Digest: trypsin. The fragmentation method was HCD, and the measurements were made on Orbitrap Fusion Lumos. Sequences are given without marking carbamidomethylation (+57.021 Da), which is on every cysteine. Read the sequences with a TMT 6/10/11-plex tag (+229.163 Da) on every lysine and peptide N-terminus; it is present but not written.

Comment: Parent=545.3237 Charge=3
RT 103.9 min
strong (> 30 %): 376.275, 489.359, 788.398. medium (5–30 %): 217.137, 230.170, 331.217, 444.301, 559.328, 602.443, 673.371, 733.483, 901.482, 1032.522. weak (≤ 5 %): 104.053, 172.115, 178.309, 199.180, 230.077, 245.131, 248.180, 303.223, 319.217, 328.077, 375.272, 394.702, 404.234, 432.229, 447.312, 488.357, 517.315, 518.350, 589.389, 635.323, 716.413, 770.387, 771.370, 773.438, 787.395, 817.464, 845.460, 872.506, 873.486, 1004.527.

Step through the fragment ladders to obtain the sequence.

The neutral mass calculated from the precursor m/z 545.3237 and charge 3+ is 1632.949 Da.

y-ion series, C-terminus onward, starting at 19.018 (water plus a proton):
y1 376.275: +357.257 = K(+229.16)
y2 489.359: +113.084 = L/I
y3 602.443: +113.084 = L/I
y4 733.483: +131.040 = M
The last y ion falls 900.47 short of MH+, which corresponds to residues left unassigned

b series, N-terminal end first, starting from the mass of a proton (1.007):
b1 331.217: +330.210 = T with the terminal +229.16
b2 444.301: +113.084 = L/I
b3 559.328: +115.027 = D
b4 673.371: +114.043 = N
b5 788.398: +115.027 = D
b6 901.482: +113.084 = L/I
b7 1032.522: +131.040 = M
The whole peptide (MH+ - H2O) lies 583.42 above the last b ion, matching residues left unassigned

TLDNDIMLIK matches; calculated mass 1632.953 Da. Note that the steps do not separate L from I.

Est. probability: 99%
Ion assignments: y1 (376.275), y2 (489.359), y3 (602.443), y4 (733.483), b1 (331.217), b2 (444.301), b3 (559.328), b4 (673.371), b5 (788.398), b6 (901.482), b7 (1032.522), b5-H2O (770.387), b5-NH3 (771.370), a1 (303.223), a6 (873.486), a7 (1004.527), internal IM-CO (217.137), internal DN (230.077), internal IM (245.131), M immonium (104.053), tag ion (230.170)